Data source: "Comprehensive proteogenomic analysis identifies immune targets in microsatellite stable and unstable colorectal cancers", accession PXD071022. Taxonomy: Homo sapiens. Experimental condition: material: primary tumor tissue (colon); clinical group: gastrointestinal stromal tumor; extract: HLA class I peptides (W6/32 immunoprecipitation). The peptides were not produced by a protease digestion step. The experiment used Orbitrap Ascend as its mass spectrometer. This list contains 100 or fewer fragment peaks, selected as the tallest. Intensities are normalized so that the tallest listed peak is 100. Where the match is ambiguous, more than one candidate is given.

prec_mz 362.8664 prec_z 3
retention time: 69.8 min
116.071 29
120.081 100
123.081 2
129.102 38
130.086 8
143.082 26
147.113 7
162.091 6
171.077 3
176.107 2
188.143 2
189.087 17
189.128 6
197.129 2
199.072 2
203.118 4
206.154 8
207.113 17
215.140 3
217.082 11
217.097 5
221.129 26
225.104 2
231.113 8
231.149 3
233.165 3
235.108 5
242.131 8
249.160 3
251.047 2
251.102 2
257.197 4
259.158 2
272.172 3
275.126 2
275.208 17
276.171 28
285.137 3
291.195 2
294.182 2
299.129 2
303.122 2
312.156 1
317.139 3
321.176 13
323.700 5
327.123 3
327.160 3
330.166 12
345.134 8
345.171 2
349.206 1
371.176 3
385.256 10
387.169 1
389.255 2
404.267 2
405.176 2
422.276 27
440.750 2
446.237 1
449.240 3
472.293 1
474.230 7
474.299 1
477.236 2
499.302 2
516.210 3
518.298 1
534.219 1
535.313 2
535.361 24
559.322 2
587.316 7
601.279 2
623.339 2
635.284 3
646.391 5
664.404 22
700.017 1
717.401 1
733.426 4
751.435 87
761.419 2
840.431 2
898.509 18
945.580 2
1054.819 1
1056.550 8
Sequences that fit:
1. STFSEIFKK (very strong)
Cleavages seen: 7 of 8
Measured neutral mass: 1085.577 Da
Peak assignments: [(120.081, "immonium F"), (129.102, "y1-H2O"), (130.086, "y1-NH3"), (147.113, "y1"), (171.077, "b2-H2O"), (189.087, "b2"), (199.072, "int SE-H2O"), (207.113, "int FS-CO"), (217.082, "int SE"), (217.097, "int FS-H2O"), (235.108, "int FS"), (257.197, "y2-H2O"), (275.208, "y2"), (276.171, "int FK"), (312.156, "int SEI-H2O"), (323.700, "y5-H2O++"), (330.166, "int SEI"), (389.255, "int IFK"), (404.267, "y3-H2O"), (405.176, "b4-H2O"), (422.276, "y3"), (440.750, "y7-H2O++"), (477.236, "int FSEI"), (518.298, "int EIFK"), (534.219, "b5-H2O"), (535.361, "y4"), (646.391, "y5-H2O"), (664.404, "y5"), (733.426, "y6-H2O"), (751.435, "y6"), (898.509, "y7")]